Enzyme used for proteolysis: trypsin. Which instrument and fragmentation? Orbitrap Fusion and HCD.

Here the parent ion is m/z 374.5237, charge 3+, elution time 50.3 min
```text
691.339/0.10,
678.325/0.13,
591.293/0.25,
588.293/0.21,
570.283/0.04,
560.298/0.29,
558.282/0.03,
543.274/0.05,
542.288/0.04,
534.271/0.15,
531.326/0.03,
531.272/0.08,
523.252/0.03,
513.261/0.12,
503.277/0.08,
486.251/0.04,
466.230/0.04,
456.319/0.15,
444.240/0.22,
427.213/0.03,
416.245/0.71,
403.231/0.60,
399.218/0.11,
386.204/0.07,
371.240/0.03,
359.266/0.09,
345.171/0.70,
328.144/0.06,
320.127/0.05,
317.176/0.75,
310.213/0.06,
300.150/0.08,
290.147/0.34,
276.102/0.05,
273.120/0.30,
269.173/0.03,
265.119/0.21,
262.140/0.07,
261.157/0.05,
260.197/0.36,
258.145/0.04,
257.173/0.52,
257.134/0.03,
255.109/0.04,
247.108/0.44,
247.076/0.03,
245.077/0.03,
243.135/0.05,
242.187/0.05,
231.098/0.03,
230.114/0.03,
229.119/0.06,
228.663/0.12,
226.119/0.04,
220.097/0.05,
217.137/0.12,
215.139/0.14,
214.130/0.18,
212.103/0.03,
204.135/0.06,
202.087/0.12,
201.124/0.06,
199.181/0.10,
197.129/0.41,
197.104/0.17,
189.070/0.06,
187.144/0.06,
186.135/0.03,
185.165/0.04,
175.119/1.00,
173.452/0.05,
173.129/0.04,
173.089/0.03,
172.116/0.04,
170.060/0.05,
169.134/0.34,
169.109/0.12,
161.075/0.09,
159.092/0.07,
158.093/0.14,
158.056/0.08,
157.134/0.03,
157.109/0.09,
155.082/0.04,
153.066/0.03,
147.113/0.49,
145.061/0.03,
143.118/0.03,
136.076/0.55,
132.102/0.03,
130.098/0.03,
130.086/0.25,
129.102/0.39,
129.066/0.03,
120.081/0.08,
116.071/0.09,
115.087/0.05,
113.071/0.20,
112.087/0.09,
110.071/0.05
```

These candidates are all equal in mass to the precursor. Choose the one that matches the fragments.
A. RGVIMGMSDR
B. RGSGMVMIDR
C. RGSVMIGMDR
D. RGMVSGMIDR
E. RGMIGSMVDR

D = RGMVSGMIDR.

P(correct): 99%
Assigned peaks:
175.119  y1
290.147  y2
403.231  y3
534.271  y4
591.293  y5
678.325  y6
214.130  b2
345.171  b3
173.089  b3++
444.240  b4
531.272  b5
588.293  b6
157.109  y1-H2O
158.093  y1-NH3
273.120  y2-NH3
386.204  y3-NH3
197.104  b2-NH3
328.144  b3-NH3
427.213  b4-NH3
513.261  b5-H2O
257.134  b5-H2O++
570.283  b6-H2O
186.135  a2
317.176  a3
416.245  a4
503.277  a5
560.298  a6
276.102  int(SGM)
112.087  R-NH3 immonium